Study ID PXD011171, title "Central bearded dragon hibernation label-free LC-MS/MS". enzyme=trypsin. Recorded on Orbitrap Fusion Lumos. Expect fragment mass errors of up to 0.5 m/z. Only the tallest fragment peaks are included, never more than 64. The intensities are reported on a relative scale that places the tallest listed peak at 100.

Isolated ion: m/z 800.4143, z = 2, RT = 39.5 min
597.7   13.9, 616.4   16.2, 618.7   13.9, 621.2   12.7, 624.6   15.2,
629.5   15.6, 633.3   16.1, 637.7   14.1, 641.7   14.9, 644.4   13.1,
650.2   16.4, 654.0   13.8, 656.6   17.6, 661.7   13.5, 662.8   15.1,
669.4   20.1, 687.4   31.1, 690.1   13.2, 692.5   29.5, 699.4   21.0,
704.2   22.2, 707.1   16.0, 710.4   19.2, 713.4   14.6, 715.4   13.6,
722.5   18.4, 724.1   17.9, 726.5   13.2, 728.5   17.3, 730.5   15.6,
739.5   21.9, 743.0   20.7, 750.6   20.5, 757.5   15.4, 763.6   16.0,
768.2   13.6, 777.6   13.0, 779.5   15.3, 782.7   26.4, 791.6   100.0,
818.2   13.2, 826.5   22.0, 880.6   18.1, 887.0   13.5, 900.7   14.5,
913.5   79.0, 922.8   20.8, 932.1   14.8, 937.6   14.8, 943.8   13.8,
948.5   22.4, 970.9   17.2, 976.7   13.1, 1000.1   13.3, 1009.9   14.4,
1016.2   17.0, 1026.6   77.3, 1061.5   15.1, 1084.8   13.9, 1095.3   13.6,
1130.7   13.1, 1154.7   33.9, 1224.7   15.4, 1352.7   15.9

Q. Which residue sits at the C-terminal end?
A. It is lysine (K).

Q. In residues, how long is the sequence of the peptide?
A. It has 14 residues.

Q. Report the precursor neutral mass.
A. Neutral mass: 1598.814 Da; formula: (m/z − 1.00728) × 2.

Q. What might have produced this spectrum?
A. ESTQKISSSLYQTK
Confidence in the match: 99%

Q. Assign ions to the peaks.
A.
669.4  b6-H2O
687.4  b6
692.5  y12 2+
739.5  y6
791.6  precursor-H2O 2+
826.5  y7
913.5  y8
948.5  b9
1026.6  y9
1154.7  y10
1224.7  b11
1352.7  b12

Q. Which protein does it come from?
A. Synaptopodin-2 isoform X1 (SYNPO2, A0A6J0SQE1), residues 536 to 549.

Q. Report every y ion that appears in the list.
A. y6, y7, y8, y9, y10 and y12.